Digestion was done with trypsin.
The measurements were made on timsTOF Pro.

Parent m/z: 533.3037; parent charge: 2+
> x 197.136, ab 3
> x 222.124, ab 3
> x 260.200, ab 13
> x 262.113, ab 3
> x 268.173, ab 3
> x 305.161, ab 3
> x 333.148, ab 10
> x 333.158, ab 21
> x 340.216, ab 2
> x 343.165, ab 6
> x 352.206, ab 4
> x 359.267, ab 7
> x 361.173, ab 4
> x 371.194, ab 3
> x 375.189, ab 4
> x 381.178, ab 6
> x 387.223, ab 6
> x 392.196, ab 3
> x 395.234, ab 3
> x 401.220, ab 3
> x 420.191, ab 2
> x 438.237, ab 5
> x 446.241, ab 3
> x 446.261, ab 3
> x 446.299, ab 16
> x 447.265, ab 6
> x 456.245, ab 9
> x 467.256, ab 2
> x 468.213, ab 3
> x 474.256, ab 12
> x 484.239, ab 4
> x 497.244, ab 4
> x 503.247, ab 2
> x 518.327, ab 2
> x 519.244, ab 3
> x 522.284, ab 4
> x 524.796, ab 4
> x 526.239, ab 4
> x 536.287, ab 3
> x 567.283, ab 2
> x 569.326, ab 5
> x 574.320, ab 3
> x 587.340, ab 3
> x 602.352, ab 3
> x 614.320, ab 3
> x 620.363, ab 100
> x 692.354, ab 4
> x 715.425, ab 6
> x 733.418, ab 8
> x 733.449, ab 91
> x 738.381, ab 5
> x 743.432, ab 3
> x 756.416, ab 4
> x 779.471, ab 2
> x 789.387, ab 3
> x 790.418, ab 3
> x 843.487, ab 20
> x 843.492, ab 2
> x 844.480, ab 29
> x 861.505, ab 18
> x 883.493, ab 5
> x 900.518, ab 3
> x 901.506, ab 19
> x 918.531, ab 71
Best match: FGQLSSSVLK
Estimated probability: 99%
Formula: C48H80N12O15; Theoretical neutral mass: 1064.5866 Da; Error: +5.8 ppm; Bond coverage: 7 of 9
Assignments: 260.20 is y2, 305.16 is a3, 333.16 is b3, 359.27 is y3, 361.17 is int. SSSV, 375.19 is int. LSSS, 387.22 is int. SSVL, 446.24 is b4, 446.30 is y4, 602.35 is y6-H2O, 620.36 is y6, 733.45 is y7, 789.39 is b8-NH3, 843.49 is y8-H2O, 844.48 is y8-NH3, 861.51 is y8, 900.52 is y9-H2O, 901.51 is y9-NH3, 918.53 is y9